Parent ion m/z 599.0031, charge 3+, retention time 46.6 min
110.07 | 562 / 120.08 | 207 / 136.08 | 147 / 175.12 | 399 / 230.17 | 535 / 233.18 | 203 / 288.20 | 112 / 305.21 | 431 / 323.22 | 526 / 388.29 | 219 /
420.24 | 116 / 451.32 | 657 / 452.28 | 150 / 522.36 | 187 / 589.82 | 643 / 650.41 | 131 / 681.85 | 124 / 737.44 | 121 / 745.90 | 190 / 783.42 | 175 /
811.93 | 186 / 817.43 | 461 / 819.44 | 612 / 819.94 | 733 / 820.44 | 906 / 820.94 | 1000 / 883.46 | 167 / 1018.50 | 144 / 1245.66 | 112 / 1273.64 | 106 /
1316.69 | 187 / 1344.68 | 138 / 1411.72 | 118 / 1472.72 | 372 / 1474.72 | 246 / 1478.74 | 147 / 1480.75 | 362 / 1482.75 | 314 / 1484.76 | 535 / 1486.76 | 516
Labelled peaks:
ion	m/z
y1+ +K[+304.2071]	451.32
y2+ +A	522.36
y4+ +GA	650.41
y5+ +S	737.44
b1+ +[+304.2071]-F	452.28
b9+	1273.64
b10+ +A	1344.68
b4-NH3+	883.46
a9+	1245.66
a10+	1316.69
immonium F	120.08
immonium Y	136.08
whole tag	305.21
Suggested sequence: [+304.2071]-FYREASSGAAK[+304.2071] (confident)
Mods: a TMTpro tag on the N-terminus and a TMTpro tag on K11; Chemical formula: C68[13C]14H129N17[15N]4O23; Monoisotopic mass: 1793.9921 Da; Precursor error: -2.6 ppm; Cleavages seen: 5 of 10; Protein match: Collagen alpha-1(VI) chain (COL6A1, P12109); Location: 926-936; Species: Homo sapiens; Residues whose order the peaks leave open: Y2-S6, G8-A9

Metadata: The sample material stems from Homo sapiens. Protease for the digest: trypsin. Instrument = Orbitrap Exploris 480; fragmentation = HCD.